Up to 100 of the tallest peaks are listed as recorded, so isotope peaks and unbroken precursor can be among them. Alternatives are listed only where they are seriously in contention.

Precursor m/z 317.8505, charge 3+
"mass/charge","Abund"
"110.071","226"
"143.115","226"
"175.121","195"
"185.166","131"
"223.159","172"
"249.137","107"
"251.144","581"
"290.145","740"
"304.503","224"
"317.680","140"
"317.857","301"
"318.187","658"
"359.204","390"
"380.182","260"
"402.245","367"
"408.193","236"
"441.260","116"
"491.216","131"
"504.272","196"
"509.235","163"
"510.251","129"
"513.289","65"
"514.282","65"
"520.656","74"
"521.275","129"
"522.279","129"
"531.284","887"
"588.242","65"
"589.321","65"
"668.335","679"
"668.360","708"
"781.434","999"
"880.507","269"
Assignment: AVIHEVQR, probability 95%; or AVLHEVQR, probability 5%
Formula: C41H70N14O12; Matched intensity: 38%; Cleavages seen: 6 of 7; Observed mass: 950.530 Da
Assignments (best match):
mz,ion
110.07,H immonium
175.12,y1
402.25,y3
513.29,y4-H2O
531.28,y4
668.36,y5
781.43,y6
880.51,y7

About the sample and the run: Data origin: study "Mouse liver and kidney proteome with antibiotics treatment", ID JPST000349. Species sampled: Mus musculus. The study asks how dysbiosis (altered gut flora, for example after antibiotic treatment) changes protein levels in mouse liver and kidney, focusing on drug-metabolizing enzymes and transporters relevant to pharmacokinetics. Digestion protease: trypsin. Instrument | TripleTOF 5600.